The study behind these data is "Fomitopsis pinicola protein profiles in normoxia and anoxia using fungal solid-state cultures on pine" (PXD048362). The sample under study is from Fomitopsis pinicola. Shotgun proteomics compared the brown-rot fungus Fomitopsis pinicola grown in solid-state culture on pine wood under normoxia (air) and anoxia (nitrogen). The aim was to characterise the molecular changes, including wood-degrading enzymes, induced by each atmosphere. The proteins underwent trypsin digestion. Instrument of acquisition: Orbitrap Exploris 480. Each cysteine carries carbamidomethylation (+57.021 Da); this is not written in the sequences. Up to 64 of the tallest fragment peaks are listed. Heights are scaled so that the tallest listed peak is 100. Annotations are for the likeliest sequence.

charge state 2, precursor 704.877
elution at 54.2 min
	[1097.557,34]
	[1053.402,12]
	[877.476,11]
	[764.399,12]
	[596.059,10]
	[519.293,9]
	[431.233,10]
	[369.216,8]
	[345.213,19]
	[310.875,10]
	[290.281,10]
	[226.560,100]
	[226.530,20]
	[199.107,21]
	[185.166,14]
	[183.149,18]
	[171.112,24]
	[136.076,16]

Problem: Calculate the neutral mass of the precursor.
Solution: Result 1407.739 Da; calc: (m/z − 1.00728) × 2.

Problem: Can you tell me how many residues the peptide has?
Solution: 13 amino acid residues.

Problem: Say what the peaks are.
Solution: 136.076 -> imm Y | 171.112 -> a2 | 199.107 -> b2 | 345.213 -> y3 | 369.216 -> b4 | 764.399 -> y7 | 877.476 -> y8 | 1097.557 -> y10

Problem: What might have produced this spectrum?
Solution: TPIGYIYANAPTK 99%

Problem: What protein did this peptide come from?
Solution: Glycoside hydrolase family 92 protein (FOMPIDRAFT_131733, S8G2M2, Fomitopsis schrenkii), residues 670 to 682.

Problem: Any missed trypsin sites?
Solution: Missed cleavages: none.

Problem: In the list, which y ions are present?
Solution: y3, y7, y8 and y10.